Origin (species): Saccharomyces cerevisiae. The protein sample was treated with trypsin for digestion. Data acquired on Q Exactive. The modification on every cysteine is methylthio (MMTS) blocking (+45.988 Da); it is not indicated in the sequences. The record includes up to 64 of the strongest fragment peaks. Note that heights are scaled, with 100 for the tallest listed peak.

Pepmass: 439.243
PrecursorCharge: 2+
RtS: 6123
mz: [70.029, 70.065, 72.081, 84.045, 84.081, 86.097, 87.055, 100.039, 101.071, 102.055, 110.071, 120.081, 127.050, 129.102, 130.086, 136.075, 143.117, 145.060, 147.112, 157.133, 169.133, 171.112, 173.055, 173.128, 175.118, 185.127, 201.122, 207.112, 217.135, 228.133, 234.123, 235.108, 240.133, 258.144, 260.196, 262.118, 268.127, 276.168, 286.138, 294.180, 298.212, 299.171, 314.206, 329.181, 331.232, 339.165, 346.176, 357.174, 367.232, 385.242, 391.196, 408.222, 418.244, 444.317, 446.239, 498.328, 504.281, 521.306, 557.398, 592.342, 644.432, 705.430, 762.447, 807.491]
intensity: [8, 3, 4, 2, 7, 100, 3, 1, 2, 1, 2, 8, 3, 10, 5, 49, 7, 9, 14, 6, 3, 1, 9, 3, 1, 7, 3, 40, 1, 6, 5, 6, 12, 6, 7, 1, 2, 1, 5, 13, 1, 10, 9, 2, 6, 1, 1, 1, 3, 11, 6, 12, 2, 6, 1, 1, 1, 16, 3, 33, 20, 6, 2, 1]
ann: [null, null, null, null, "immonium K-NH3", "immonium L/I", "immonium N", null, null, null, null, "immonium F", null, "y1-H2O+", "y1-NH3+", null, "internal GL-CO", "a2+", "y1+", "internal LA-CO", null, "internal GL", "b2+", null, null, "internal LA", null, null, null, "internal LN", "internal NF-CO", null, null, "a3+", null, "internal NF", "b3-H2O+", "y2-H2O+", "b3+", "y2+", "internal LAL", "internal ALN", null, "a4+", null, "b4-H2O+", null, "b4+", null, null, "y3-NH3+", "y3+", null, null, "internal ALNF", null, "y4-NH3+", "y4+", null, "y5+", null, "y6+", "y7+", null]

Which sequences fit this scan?
N[Deamidated]GLALNFK, probability 99%

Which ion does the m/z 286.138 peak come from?
Assignment for m/z 286.138: b3+, i.e. the first 3 residues (NGL), charge 1+.

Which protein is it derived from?
SRP-independent targeting protein 1 (SND1, Q04007), residues 730 to 737.

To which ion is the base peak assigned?
What appears at m/z 86.097 is immonium L/I, namely the immonium ion of leucine or isoleucine.